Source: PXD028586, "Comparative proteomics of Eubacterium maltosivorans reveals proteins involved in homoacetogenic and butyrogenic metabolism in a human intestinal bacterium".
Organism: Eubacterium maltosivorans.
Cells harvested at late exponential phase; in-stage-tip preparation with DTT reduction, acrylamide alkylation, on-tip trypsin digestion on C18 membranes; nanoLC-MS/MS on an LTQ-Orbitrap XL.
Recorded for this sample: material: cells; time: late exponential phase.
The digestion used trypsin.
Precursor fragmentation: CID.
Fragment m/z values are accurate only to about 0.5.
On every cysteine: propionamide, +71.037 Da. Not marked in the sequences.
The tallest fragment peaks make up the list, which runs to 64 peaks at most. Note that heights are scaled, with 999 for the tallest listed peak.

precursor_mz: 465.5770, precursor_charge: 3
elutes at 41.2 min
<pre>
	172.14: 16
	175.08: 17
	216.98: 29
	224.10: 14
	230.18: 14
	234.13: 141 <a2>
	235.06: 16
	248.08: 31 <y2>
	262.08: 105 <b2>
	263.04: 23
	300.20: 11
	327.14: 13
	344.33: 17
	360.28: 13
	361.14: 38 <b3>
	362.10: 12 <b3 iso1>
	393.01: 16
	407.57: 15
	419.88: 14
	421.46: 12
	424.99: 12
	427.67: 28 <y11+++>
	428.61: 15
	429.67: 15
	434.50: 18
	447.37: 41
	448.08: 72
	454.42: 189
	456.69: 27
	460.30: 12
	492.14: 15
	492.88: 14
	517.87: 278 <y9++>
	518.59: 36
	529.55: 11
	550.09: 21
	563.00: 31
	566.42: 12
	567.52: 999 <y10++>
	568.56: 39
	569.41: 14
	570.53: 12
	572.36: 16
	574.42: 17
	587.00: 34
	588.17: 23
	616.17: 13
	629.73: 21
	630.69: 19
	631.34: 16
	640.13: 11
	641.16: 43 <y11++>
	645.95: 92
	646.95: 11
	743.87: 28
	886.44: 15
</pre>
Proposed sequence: NFVDAETLKETK (confidence 99%)
PTMs: none
Chemical formula: C61H99N15O22
Calculated mass: 1393.7089 Da
Precursor error: +0.2 ppm
Backbone bonds with an ion: 4 of 11
Precursor neutral mass: 1393.709 Da